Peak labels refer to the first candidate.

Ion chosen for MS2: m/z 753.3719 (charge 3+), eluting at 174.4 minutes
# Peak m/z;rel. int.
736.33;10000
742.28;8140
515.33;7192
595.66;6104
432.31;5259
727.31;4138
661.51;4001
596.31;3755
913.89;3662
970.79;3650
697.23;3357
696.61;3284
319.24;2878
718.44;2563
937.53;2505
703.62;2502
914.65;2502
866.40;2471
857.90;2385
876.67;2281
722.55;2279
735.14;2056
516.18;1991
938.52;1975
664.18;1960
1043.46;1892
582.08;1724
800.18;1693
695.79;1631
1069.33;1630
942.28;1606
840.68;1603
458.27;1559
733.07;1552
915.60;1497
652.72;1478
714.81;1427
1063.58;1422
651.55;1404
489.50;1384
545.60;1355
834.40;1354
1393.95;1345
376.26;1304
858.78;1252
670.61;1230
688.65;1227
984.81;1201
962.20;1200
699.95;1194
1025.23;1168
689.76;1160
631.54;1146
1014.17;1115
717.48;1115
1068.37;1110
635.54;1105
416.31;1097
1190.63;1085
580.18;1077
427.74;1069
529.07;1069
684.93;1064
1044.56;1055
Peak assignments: y3 319.24, b2 416.31, y4 432.31, b3 515.33, b3+i 516.18, b9²⁺ 595.66, b10²⁺ 661.51, b11²⁺ 697.23, y6-NH3 718.44, b5 727.31, y7 866.40, b14²⁺ 913.89, y8 937.53, b15²⁺ 970.79, b16²⁺ 1014.17, b8 1043.46, b8+i 1044.56, b9 1190.63
Putative peptide: (+229.16)-DAVPDMGQFMAMW(+3.99)LISGR, strong
PTMs: a TMT 6/10/11-plex tag on the N-terminus and oxidation to kynurenine on W13 | Formula: C96[13C]4H157N24[15N]O28S3 | Precursor error: +1.9 ppm | Intensity explained: 39% | Protein match: Ubiquitinconjugating enzyme subfamily protein (PAPYR_6789, A0ABQ8UK41) | Position in protein: 371-388 | Order not fixed by the main ion series: D1-A2, P4-D5, M6-Q8, M12-L14, G17-R18

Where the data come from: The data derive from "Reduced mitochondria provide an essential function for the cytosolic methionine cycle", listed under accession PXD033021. Sample from Paratrimastix pyriformis. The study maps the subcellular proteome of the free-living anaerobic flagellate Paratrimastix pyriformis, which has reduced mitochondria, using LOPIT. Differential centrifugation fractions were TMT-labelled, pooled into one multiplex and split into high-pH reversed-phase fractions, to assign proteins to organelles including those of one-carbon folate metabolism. The sample was digested using trypsin. Fragmentation was carried out by CID, with Orbitrap Fusion as the instrument. Fragment tolerance: 0.5 m/z.